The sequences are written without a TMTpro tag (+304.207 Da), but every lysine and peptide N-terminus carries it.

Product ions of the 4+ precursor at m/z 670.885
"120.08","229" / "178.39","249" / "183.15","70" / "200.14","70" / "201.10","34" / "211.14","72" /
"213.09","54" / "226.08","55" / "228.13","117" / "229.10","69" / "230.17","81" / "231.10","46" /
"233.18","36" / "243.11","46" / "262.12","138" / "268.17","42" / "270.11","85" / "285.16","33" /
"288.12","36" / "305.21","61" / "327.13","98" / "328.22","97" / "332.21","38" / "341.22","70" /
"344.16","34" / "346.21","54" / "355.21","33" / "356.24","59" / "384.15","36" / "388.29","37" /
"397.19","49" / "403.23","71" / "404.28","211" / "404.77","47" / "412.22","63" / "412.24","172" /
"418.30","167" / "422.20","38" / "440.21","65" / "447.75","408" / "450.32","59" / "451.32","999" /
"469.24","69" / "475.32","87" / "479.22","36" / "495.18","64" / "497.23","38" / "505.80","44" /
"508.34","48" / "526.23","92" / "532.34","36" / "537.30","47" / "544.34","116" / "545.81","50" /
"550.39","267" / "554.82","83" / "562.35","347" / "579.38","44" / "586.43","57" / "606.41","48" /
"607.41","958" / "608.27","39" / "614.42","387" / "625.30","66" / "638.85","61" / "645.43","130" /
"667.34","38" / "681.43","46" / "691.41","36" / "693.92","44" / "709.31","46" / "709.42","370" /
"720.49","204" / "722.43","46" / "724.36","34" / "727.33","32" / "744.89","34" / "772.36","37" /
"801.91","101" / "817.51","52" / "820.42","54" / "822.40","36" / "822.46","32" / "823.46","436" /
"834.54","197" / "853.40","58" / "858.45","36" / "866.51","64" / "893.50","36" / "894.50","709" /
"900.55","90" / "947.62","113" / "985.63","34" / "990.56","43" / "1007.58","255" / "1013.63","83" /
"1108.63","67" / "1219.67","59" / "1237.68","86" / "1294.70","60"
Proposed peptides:
#1 IGSFNALTEGPDGGLLNLGVK | 0.99
Mods: only the fixed ones
Elemental formula: C108[13C]14H200N26[15N]4O36
Intensity explained: 61%
From protein: DNA-directed RNA polymerase I subunit RPA135 (RPA135, P22138)
Location: 46-66
Observed mass: 2679.511 Da
Order not fixed by the main ion series: P11-L15
Peak identities:
120.08: immonium F
200.14: LN-CO internal
213.09: PD internal
228.13: LN internal
231.10: TE internal
262.12: FN internal
270.11: GPD internal
285.16: NLG internal
288.12: TEG internal
305.21: tag ion
327.13: GPDG internal
341.22: LLN internal
418.30: b1
440.21: PDGGL internal
451.32: y1
475.32: b2
544.34: b3-H2O
550.39: y2
562.35: b3
607.41: y3
681.43: a4
691.41: b4-H2O
693.92: y11^2
709.42: b4
720.49: y4
722.43: y12^2
817.51: y5-NH3
823.46: b5
834.54: y5
866.51: a6
894.50: b6
947.62: y6
990.56: b7-NH3
1007.58: b7
1108.63: b8
1219.67: b9-H2O
1237.68: b9
1294.70: b10

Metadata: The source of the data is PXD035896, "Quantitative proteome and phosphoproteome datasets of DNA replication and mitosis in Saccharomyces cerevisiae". In terms of species, the sample is from Saccharomyces cerevisiae. Sample conditions: strain: W303; material: cells; genotype: wild type; medium: YEPD (yeast extract, peptone, glucose); method: TMT isobaric labelling. The proteins were cleaved with trypsin. These are HCD spectra.